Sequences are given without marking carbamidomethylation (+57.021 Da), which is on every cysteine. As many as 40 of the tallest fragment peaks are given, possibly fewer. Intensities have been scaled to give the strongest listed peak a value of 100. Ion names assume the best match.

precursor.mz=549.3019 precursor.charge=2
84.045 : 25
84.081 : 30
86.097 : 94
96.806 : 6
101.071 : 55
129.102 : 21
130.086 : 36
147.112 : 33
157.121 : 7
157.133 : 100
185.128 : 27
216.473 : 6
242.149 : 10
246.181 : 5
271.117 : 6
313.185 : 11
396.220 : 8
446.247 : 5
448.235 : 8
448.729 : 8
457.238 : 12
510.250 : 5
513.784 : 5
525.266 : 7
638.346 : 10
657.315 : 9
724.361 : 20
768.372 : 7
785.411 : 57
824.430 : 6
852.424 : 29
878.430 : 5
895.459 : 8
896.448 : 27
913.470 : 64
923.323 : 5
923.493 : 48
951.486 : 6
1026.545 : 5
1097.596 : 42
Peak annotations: 147.112 = y1, 246.181 = y2, 525.266 = y4, 638.346 = y5, 785.411 = y6, 913.470 = y7, 457.238 = y7^2, 1026.545 = y8, 513.784 = y8^2, 185.128 = b2, 313.185 = b3, 724.361 = b6, 852.424 = b7, 951.486 = b8, 129.102 = y1-H2O, 130.086 = y1-NH3, 895.459 = y7-H2O, 896.448 = y7-NH3, 448.235 = y7-H2O^2, 448.729 = y7-NH3^2, 157.133 = a2, 824.430 = a7, 923.493 = a8, 1097.596 = parent, 242.149 = internal LQ, 84.045 = imm(Q-NH3), 84.081 = imm(K-NH3), 86.097 = imm(L/I), 101.071 = imm(Q)
Peptide: ALQFLEQVK and a sodium ion in place of a proton (+21.982 Da), position not fixed by the fragments, 90%
Taxon: Mus musculus; Observed mass: 1096.589 Da

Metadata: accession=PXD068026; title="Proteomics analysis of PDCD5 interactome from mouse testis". The biological source of the sample is Mus musculus. Recorded for this sample: material: testis; genotype: wild type; extract: PDCD5 immunoprecipitate. Proteolysis: trypsin. Spectrometer: Q Exactive Plus. Fragments with a clear isotope pattern were recalculated as singly charged ions.